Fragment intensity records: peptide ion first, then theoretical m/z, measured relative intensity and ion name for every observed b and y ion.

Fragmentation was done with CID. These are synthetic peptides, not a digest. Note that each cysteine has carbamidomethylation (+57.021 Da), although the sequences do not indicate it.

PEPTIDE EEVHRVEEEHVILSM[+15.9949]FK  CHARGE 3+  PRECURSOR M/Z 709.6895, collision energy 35
259.092 (3) b2+;
294.181 (5) y2+;
358.161 (2) b3+;
441.217 (3) y3+;
495.776 (16) y8++;
504.741 (3) b8++;
528.249 (18) y4+;
560.297 (20) y9++;
569.262 (8) b9++;
624.818 (13) y10++;
637.792 (95) b10++;
641.333 (25) y5+;
651.321 (7) b5+;
687.326 (100) b11++;
689.340 (5) y11++;
738.874 (3) y12++;
743.868 (30) b12++;
750.389 (5) b6+;
754.417 (82) y6+;
800.410 (21) b13++;
816.924 (7) y13++;
843.926 (5) b14++;
853.485 (44) y7+;
879.432 (11) b7+;
885.454 (13) y14++;
917.444 (7) b15++;
934.988 (5) y15++;
990.544 (20) y8+;
1008.474 (21) b8+;
1119.587 (10) y9+;
1137.517 (21) b9+

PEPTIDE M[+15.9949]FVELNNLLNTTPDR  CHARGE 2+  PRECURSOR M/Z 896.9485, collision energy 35
387.199 (80) y3+;
394.180 (40) b3+;
488.246 (80) y4+;
589.294 (40) y5+;
703.337 (100) y6+;
816.421 (60) y7+;
823.431 (40) y14++;
864.392 (40) b7+;
977.476 (40) b8+;
1043.548 (40) y9+;
1090.560 (40) b9+;
1157.591 (40) y10+;
1270.675 (60) y11+;
1305.651 (40) b11+;
1399.718 (60) y12+;
1406.698 (40) b12+

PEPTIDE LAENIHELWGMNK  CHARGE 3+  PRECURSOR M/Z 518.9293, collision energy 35
185.128 (14) b2+;
261.156 (1) y2+;
314.171 (1) b3+;
318.152 (1) y5++;
339.682 (1) b6++;
404.203 (4) b7++;
428.214 (1) b4+;
449.218 (9) y4+;
460.745 (5) b8++;
507.745 (8) y8++;
541.298 (2) b5+;
553.785 (5) b9++;
564.287 (5) y9++;
582.296 (2) b10++;
621.308 (20) y10++;
635.297 (10) y5+;
678.357 (16) b6+;
685.830 (96) y11++;
704.838 (8) b12++;
721.348 (100) y12++;
748.381 (2) y6+;
807.400 (1) b7+;
877.424 (2) y7+;
920.484 (1) b8+;
1014.483 (1) y8+

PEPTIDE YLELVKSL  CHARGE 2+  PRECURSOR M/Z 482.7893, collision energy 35
219.134 (11) y2+;
277.155 (42) b2+;
347.229 (20) y3+;
401.258 (2) y7++;
406.197 (20) b3+;
417.242 (3) b7++;
446.297 (20) y4+;
519.281 (12) b4+;
559.381 (27) y5+;
618.350 (21) b5+;
688.424 (100) y6+;
746.445 (8) b6+;
801.508 (3) y7+;
833.477 (6) b7+

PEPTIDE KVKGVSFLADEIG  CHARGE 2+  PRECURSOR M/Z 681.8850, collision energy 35
228.171 (4) b2+;
300.197 (7) b6++;
318.166 (2) y3+;
356.266 (9) b3+;
373.732 (1) b7++;
413.287 (2) b4+;
430.274 (4) b8++;
433.193 (2) y4+;
465.792 (3) b9++;
504.230 (12) y5+;
512.355 (36) b5+;
523.306 (34) b10++;
568.303 (12) y11++;
587.827 (100) b11++;
599.388 (38) b6+;
617.314 (20) y6+;
644.369 (99) b12++;
746.456 (18) b7+;
764.383 (4) y7+;
851.415 (5) y8+;
859.540 (43) b8+;
930.577 (33) b9+;
1007.504 (11) y10+;
1045.604 (34) b10+;
1135.599 (7) y11+;
1174.647 (28) b11+;
1234.668 (7) y12+

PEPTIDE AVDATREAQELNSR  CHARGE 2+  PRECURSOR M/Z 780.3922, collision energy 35
262.151 (3) y2+;
286.140 (3) b3+;
376.194 (4) y3+;
458.225 (2) b5+;
471.736 (1) b9++;
489.278 (27) y4+;
536.257 (2) b10++;
551.784 (2) y9++;
602.307 (5) y10++;
614.326 (7) b6+;
618.321 (8) y5+;
637.826 (100) y11++;
695.339 (9) y12++;
743.368 (9) b7+;
744.874 (5) y13++;
746.379 (10) y6+;
814.405 (5) b8+;
817.416 (23) y7+;
942.464 (9) b9+;
946.459 (20) y8+;
1071.506 (28) b10+;
1184.591 (10) b11+;
1298.634 (6) b12+;
1385.666 (4) b13+

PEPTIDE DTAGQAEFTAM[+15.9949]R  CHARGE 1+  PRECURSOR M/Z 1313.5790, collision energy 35
641.308 (8) y5+;
820.347 (2) b8+;
921.395 (2) b9+;
992.432 (4) b10+;
1026.467 (1) y9+;
1097.504 (1) y10+;
1139.467 (1) b11+;
1198.552 (100) y11+

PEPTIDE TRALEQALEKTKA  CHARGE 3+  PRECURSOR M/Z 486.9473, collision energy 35
218.150 (3) y2+;
224.150 (3) y4++;
258.156 (7) b2+;
286.164 (8) b5++;
288.671 (3) y5++;
319.198 (5) y3+;
329.193 (5) b3+;
345.213 (19) y6++;
350.193 (12) b6++;
380.732 (14) y7++;
385.711 (27) b7++;
442.277 (100) b4+;
444.761 (11) y8++;
447.293 (24) y4+;
506.775 (2) b9++;
509.282 (2) y9++;
565.824 (2) y10++;
570.822 (4) b10++;
571.320 (29) b5+;
576.335 (36) y5+;
601.343 (10) y11++;
621.346 (20) b11++;
679.394 (4) y12++;
685.394 (38) b12++;
689.419 (33) y6+;
699.378 (26) b6+;
760.456 (17) y7+;
770.416 (35) b7+;
883.500 (7) b8+;
1012.542 (5) b9+